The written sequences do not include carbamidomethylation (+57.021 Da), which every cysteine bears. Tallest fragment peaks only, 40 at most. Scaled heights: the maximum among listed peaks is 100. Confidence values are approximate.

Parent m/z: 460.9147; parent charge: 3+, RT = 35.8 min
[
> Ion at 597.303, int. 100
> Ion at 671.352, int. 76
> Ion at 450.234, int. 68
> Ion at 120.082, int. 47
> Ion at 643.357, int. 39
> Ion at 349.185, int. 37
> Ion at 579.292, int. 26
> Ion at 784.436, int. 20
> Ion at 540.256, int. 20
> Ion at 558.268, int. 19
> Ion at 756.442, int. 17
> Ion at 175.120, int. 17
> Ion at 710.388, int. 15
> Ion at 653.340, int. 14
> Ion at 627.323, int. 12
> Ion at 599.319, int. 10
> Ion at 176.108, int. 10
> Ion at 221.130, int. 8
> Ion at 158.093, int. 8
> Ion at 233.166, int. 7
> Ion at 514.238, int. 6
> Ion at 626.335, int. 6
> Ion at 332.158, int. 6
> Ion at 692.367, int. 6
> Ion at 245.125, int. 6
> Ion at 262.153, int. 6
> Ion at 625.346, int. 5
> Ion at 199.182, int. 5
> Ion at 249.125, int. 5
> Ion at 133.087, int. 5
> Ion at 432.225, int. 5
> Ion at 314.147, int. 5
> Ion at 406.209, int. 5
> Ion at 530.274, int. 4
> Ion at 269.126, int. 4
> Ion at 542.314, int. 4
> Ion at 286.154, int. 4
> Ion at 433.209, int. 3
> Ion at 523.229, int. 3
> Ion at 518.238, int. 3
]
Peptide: ERNGTLIFTSSR (confidence 99%)
Calculated monoisotopic mass: 1379.7157 Da
Precursor mass error: +4.7 ppm
Intensity explained: 86%
Cleavages seen: 8 of 11
Source protein: Proline-rich protein 14 (PRR14, Q9BWN1)
Organism: Homo sapiens
Order not fixed by the main ion series: E1-R2, N3-T5
Identified fragments: y1 +R 175.120, y2 +S 262.153, y3 +S 349.185, y4 +T 450.234, y5 +F 597.303, y6 +I 710.388, b2 +ER 286.154, b5 +NGT 558.268, b6 +L 671.352, b7 +I 784.436, y1-NH3 158.093, y2-NH3 245.125, y3-NH3 332.158, y4-H2O 432.225, y4-NH3 433.209, y5-H2O 579.292, b2-NH3 269.126, b5-H2O 540.256, b6-H2O 653.340, a5 530.274, a6 643.357, a7 756.442, int FT-CO 221.130, int FT 249.125, imm(F) 120.082

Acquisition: Sample organism: Homo sapiens. Enzymatic digestion was performed using trypsin. Note that fragmentation was by HCD.